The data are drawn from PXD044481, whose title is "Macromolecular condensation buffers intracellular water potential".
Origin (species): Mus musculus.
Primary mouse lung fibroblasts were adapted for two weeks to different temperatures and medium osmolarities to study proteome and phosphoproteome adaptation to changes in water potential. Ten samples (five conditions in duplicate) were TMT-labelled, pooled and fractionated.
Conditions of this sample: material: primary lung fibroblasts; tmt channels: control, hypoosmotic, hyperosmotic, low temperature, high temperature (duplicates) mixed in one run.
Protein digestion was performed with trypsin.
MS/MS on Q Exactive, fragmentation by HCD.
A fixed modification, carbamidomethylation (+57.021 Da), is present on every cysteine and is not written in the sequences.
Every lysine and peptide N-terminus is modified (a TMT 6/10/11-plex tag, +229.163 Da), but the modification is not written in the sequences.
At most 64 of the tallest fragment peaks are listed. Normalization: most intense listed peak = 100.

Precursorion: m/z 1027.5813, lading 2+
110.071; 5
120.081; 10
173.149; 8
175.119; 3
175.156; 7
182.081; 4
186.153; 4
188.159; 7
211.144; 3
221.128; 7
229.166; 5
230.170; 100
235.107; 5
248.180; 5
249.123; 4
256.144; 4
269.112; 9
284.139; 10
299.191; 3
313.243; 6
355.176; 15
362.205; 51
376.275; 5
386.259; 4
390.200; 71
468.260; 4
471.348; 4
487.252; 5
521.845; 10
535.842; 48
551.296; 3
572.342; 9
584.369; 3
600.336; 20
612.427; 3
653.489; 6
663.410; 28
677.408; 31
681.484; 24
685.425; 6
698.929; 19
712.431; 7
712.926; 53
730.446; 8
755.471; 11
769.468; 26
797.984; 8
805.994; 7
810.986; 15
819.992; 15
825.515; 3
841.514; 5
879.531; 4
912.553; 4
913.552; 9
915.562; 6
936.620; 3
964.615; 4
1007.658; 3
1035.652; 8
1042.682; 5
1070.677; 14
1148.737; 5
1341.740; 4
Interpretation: CPLLKPWALTFSY
Confidence: 99%
Modified residues: only the fixed ones | Elemental formula: C94[13C]8H154N18[15N]2O22S | Theoretical neutral mass: 2053.1476 Da | Intensity explained: 67% | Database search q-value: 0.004 | Precursor neutral mass: 2053.148 Da
Peak labels: Imm-F (120.081) | y1 (182.081) | PL internal (211.144) | TF-CO internal (221.128) | intact tag (230.170) | FS internal (235.107) | TF internal (249.123) | PW-CO internal (256.144) | y2 (269.112) | PW internal (284.139) | PWA internal (355.176) | a1 (362.205) | b1 (390.200) | PWAL internal (468.260) | LK internal (471.348) | b2 (487.252) | a3 (572.342) | b6²⁺ (584.369) | b3 (600.336) | b7²⁺ (677.408) | PLLK internal (681.484) | KPWA internal (712.431) | b8²⁺ (712.926) | b9²⁺ (769.468) | b10-H2O²⁺ (810.986) | b10²⁺ (819.992) | PLLKPW internal (964.615) | a5 (1042.682) | b5 (1070.677) | y9 (1341.740)